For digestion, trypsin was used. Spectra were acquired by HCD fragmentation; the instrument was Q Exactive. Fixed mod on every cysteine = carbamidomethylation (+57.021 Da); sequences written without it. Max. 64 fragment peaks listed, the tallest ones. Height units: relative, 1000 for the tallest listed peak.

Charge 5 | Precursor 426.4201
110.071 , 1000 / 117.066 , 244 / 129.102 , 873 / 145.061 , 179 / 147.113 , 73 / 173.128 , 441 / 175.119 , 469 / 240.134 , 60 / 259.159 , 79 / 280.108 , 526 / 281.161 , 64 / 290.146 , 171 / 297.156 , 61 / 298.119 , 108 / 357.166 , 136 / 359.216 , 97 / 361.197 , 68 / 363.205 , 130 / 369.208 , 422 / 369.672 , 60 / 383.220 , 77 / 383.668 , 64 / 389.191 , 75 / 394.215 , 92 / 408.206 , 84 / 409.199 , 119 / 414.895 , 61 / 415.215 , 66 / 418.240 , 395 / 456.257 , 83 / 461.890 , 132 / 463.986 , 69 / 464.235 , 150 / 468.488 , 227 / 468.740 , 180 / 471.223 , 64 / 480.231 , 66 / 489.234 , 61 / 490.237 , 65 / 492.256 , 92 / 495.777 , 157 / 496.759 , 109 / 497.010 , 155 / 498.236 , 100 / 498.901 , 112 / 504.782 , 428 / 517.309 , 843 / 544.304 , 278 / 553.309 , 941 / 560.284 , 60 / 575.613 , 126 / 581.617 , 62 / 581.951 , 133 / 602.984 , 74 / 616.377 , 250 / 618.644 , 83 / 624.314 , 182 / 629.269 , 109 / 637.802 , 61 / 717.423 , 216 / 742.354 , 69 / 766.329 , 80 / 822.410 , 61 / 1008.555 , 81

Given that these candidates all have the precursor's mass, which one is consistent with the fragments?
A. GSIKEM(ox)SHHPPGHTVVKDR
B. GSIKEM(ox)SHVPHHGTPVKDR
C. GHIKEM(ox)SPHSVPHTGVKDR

A; GSIKEM(ox)SHHPPGHTVVKDR.

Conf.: 99%
Annotated peaks: y1 175.119, y2 290.146, y3 418.240, y4 517.309, y4++ 259.159, y5 616.377, y6 717.423, y6++ 359.216, y8++ 456.257, y9 1008.555, y9++ 504.782, y10++ 553.309, y10+++ 369.208, y11+++ 414.895, y15+++ 581.617, y16+++ 624.314, b2 145.061, b12++ 637.802, b13+++ 471.223, y9-H2O++ 495.777, y10-H2O++ 544.304, b3-H2O 240.134, b8-CH4SO 822.410, a2 117.066, HPPG internal 389.191, PPGHT internal 490.237, PGHTV internal 492.256, imm. H 110.071